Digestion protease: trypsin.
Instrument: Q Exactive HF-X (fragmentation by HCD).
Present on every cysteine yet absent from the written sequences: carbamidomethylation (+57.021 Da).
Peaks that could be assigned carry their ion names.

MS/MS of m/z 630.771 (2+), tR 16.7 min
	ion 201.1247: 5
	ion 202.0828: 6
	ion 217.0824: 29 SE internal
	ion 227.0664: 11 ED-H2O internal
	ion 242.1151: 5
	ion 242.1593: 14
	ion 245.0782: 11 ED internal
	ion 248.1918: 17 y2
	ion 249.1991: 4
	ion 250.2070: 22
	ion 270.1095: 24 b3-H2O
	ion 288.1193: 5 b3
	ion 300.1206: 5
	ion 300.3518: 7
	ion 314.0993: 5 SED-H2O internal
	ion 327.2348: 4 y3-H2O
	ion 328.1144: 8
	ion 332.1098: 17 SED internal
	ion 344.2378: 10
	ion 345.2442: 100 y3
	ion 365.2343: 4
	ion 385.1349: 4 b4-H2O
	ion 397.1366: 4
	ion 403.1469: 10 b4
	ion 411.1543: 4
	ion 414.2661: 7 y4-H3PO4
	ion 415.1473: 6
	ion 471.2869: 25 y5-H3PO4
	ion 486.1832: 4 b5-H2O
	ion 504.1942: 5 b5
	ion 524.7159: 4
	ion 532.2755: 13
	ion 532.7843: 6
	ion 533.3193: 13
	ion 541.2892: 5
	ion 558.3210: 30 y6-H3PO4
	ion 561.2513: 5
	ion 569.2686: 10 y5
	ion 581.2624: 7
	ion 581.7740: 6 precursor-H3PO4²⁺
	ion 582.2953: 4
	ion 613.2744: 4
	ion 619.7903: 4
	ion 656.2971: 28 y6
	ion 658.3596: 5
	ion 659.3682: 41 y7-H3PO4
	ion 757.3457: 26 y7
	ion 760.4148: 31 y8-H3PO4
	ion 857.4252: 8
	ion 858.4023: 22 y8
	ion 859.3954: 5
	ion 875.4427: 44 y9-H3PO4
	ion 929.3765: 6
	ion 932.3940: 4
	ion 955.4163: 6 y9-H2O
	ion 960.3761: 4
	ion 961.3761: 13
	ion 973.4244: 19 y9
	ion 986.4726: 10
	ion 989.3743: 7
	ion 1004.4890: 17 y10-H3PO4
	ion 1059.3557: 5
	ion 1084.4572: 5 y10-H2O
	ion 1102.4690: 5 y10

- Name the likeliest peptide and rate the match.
  ASEDTTSGS[Phospho]PPK[Label:2H(4)]
Match confidence: near certain

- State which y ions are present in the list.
  y2, y3, y5, y6, y7, y8, y9 and y10.